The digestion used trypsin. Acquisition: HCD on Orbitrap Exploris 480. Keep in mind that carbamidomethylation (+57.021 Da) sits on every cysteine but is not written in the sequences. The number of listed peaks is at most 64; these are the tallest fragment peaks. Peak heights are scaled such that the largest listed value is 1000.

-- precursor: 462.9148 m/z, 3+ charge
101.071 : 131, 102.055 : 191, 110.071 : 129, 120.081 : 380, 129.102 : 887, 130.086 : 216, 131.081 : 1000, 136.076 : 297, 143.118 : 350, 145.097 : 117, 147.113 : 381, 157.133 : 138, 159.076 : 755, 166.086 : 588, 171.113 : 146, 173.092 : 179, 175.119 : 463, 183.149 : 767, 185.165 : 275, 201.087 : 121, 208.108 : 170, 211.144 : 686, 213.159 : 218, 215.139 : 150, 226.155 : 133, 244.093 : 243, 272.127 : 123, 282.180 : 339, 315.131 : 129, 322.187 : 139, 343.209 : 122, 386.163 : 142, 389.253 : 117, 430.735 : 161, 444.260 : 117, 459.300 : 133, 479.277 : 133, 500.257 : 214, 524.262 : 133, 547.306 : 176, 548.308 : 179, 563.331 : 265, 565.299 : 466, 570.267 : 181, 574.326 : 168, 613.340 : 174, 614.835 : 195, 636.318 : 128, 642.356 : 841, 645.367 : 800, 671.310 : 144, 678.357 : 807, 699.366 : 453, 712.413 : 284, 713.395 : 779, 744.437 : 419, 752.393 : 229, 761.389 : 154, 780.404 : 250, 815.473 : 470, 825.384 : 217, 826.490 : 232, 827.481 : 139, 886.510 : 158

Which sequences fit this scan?
SAVGDAAAVADKVGR
Confidence in the match: 0.99

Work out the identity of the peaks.
* 131.08 = a(2)
* 159.08 = b(2)
* 175.12 = y(1)
* 244.09 = internal-GDA
* 315.13 = internal-GDAA
* 459.30 = y(4)
* 479.28 = y(10) 2+
* 565.30 = y(12) 2+
* 574.33 = y(5)
* 614.84 = y(13) 2+
* 645.37 = y(6)
* 744.44 = y(7)
* 815.47 = y(8)
* 886.51 = y(9)